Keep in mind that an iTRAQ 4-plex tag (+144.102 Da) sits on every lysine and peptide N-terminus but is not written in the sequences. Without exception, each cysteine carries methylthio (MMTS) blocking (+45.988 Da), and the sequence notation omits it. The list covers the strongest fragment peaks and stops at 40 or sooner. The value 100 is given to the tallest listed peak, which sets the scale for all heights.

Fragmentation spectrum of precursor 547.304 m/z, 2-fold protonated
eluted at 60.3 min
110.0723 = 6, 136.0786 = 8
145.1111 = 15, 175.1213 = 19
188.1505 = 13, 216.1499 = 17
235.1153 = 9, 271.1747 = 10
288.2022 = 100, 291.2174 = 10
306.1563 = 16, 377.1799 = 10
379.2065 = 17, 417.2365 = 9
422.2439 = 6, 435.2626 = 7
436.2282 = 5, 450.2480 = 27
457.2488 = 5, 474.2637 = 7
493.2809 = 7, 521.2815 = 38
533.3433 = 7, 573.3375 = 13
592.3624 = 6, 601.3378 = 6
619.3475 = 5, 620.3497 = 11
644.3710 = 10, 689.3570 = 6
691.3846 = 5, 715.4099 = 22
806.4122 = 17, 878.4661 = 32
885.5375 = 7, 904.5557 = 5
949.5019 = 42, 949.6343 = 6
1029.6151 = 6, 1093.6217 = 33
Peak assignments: 175.12 (y1 +R), 288.20 (y2 +I), 474.26 (y4 +AD), 573.34 (y5 +V), 644.37 (y6 +A), 715.41 (y7 +A), 878.47 (y8 +Y), 216.15 (b1 +A), 379.21 (b2 +Y), 450.25 (b3 +A), 521.28 (b4 +A), 620.35 (b5 +V), 691.38 (b6 +A), 806.41 (b7 +D), 271.17 (y2-NH3), 457.25 (y4-NH3), 188.15 (a1), 422.24 (a3), 136.08 (imm(Y))
Top hit: AYAAVADIR, probability 99%
PTMs: only the fixed ones
Elemental formula: C46[13C]3H80N13[15N]O14
Intensity explained: 63%
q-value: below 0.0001
Stretches of unproven order: none

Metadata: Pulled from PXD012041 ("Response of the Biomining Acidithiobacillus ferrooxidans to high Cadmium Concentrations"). Sample source (organism): Acidithiobacillus ferrooxidans ATCC 53993. The sample: strain: ATCC 53993; material: cells; itraq mix: control (114), adapted to 100 mM CdSO4 (115), 60 min shock in 75 mM CdSO4 (116). The digest was prepared with trypsin. These spectra were measured on TripleTOF 5600.